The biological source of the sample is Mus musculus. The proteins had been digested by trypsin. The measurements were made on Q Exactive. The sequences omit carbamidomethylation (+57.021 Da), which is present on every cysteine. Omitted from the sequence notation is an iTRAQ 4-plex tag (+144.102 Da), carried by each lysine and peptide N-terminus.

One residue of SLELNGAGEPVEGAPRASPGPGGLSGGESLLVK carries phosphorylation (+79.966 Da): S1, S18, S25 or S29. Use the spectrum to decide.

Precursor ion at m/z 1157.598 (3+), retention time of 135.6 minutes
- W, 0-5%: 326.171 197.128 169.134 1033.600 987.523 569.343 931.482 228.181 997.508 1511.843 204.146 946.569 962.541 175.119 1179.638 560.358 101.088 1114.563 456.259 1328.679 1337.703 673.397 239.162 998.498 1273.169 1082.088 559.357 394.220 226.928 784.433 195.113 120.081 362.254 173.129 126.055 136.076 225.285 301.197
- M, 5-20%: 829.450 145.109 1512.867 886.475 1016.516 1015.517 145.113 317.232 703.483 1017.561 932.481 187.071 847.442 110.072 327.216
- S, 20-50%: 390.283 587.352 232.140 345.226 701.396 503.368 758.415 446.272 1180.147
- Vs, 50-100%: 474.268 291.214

The peptide is SLELNGAGEPVEGAPRAS[Phospho]PGPGGLSGGESLLVK; the site is S18. Ion evidence (y9 at 1033.600 and y15 at 1511.843) fits S18, not S25. S18 fits y5 at 703.483, y9 at 1033.600 and y15 at 1511.843; the alternative, S29, fails to. Modification at S18 explains b1 at 232.140, b3 at 474.268 and b4 at 587.352; modification at S1 does not.

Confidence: 99%
Identified fragments:
| m/z | ion |
|---|---|
| 291.21 | y1 |
| 390.28 | y2 |
| 503.37 | y3 |
| 703.48 | y5 |
| 946.57 | y8 |
| 1033.60 | y9 |
| 1511.84 | y15 |
| 232.14 | b1 |
| 345.23 | b2 |
| 474.27 | b3 |
| 587.35 | b4 |
| 701.40 | b5 |
| 758.42 | b6 |
| 829.45 | b7 |
| 886.48 | b8 |
| 1015.52 | b9 |
| 1179.64 | y24-H3PO4++ |
| 327.22 | b2-H2O |
| 456.26 | b3-H2O |
| 569.34 | b4-H2O |
| 997.51 | b9-H2O |
| 998.50 | b9-NH3 |
| 931.48 | b18-H3PO4++ |
| 204.15 | a1 |
| 317.23 | a2 |
| 446.27 | a3 |
| 559.36 | a4 |
| 673.40 | a5 |
| 987.52 | a9 |
| 169.13 | internal PV-CO |
| 187.07 | internal GE |
| 197.13 | internal PV |
| 326.17 | internal EPV |
| 145.11 | whole tag |
| 1016.52 | b9 isotope |